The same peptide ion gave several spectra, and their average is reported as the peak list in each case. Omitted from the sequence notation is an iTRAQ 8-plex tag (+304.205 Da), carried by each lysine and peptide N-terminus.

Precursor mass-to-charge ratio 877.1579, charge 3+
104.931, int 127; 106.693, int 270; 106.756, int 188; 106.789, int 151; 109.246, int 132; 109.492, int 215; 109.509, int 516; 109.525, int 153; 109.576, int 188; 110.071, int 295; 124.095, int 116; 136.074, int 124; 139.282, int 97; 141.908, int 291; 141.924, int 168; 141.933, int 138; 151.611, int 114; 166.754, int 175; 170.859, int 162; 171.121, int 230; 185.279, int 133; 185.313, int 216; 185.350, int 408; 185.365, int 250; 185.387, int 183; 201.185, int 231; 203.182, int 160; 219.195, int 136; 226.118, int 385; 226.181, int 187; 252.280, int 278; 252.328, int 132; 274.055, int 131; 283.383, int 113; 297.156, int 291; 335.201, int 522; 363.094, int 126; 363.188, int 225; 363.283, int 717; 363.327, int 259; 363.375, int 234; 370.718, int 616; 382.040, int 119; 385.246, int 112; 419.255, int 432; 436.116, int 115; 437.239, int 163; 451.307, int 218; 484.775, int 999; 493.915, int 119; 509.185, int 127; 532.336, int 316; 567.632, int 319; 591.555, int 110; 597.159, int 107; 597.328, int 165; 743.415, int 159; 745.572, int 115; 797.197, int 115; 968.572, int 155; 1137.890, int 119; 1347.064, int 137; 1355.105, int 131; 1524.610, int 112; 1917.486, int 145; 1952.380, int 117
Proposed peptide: NIHALDPQAIPTTAAMASAK 90%
Modified residues: only the fixed ones
Share of listed intensity explained: 27%
Protein's organism: Arabidopsis thaliana
Marked peaks: 110.071 -> imm(H), 297.156 -> internal-PQA, 335.201 -> b3++, 370.718 -> b4++, 419.255 -> b1, 451.307 -> y1, 484.775 -> b6++, 532.336 -> b2, 597.328 -> b8++

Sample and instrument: This sample is of Arabidopsis thaliana origin. Fragment ions were generated by HCD.